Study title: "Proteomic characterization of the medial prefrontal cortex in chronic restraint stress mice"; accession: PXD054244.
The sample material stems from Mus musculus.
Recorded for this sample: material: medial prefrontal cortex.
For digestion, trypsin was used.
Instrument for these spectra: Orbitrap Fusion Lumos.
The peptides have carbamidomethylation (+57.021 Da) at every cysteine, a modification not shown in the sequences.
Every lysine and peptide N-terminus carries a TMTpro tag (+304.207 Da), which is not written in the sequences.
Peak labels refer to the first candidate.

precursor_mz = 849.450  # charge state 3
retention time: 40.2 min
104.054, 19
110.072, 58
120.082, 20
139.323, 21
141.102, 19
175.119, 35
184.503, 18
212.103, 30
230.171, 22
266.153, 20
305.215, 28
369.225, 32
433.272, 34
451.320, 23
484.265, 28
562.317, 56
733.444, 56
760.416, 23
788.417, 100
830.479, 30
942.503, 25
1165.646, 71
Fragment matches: 120.082 is immonium F, 175.119 is y1, 212.103 is internal PN, 266.153 is internal PPA, 305.215 is intact tag, 369.225 is y3, 433.272 is b1, 562.317 is b2, 733.444 is y7, 760.416 is a4, 788.417 is b4, 942.503 is b6, 1165.646 is y11
Sequence: QEPEPGPNVEPSFTPPAVPPR (highly likely, 90%)
PTMs: only the fixed ones; Explained intensity: 69%; From protein: Microtubule-associated protein 1A (Map1a, Q9QYR6); Residues: 2018-2038; Protein's organism: Mus musculus; Precursor neutral mass: 2545.328 Da; Order not shown by the fragments: P3-E4, P5-G6, P7-E10, P11-T14, P15-V18